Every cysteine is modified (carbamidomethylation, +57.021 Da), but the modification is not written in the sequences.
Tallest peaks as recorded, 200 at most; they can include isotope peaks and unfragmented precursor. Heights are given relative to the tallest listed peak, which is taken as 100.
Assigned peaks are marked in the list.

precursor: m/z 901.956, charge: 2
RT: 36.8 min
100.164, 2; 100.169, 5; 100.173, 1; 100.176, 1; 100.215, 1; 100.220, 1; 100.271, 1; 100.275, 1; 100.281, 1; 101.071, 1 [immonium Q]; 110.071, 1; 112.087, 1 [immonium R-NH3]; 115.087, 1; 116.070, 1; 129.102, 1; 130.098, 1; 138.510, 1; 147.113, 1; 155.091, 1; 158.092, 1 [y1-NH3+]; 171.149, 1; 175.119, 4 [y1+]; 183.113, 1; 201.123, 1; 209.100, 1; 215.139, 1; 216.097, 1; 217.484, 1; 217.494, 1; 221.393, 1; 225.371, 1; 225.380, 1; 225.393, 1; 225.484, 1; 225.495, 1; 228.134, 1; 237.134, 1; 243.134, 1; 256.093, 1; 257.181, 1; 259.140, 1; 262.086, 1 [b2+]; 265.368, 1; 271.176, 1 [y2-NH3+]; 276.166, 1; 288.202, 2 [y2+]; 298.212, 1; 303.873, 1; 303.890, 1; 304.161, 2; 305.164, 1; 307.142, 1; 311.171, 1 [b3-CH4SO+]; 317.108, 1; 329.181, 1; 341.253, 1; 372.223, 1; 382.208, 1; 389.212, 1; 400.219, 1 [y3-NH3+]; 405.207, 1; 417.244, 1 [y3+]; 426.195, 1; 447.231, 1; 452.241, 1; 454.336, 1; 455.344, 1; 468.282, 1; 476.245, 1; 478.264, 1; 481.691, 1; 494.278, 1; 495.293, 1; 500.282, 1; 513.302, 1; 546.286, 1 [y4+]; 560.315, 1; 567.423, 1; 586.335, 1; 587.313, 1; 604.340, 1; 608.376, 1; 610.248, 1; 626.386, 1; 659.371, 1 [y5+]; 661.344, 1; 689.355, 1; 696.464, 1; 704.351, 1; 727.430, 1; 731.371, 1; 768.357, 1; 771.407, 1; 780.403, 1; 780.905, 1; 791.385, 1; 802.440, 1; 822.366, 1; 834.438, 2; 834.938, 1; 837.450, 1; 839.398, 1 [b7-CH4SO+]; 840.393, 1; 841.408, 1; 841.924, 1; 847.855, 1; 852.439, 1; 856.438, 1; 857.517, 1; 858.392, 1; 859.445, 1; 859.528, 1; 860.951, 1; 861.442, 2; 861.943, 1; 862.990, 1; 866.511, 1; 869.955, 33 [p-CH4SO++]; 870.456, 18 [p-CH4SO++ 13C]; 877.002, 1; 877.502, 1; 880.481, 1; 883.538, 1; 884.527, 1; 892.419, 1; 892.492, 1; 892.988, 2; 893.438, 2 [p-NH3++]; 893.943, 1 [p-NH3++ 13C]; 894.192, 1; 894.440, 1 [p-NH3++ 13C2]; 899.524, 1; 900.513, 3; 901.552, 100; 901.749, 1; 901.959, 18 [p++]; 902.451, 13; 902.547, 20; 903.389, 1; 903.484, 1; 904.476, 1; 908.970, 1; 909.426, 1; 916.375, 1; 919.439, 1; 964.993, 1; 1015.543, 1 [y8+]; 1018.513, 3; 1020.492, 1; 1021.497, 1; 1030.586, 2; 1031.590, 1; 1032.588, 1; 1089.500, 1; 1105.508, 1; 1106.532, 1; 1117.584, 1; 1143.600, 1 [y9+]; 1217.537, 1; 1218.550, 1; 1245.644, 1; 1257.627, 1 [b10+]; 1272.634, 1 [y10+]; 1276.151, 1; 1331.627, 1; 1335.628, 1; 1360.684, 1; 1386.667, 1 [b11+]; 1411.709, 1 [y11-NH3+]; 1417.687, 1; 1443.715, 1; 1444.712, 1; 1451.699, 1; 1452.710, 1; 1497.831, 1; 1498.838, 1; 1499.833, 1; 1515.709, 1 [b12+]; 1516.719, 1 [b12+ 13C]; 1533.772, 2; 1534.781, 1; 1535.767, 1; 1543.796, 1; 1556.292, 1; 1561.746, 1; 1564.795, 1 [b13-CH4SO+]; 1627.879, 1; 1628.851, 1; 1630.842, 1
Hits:
* NM(ox)IREQDLQLEELR (fairly confident, 90%)
Formula: C74H127N23O27S; Calculated mass: 1801.8992 Da; Taxon: Homo sapiens; Precursor neutral mass: 1801.897 Da; Residues the ladder does not order: N1-M2, I3-R4, D7-Q9

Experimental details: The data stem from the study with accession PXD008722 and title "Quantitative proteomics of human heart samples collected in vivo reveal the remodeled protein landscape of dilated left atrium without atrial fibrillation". The sample was prepared from Homo sapiens. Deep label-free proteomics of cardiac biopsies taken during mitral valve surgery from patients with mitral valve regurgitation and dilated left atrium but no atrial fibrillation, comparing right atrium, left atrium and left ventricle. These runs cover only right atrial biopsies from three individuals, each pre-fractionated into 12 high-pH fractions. The sample: material: right atrium biopsy; clinical group: mitral valve regurgitation; fraction: 3. Protease for the digest: trypsin. MS/MS on Q Exactive, fragmentation by HCD.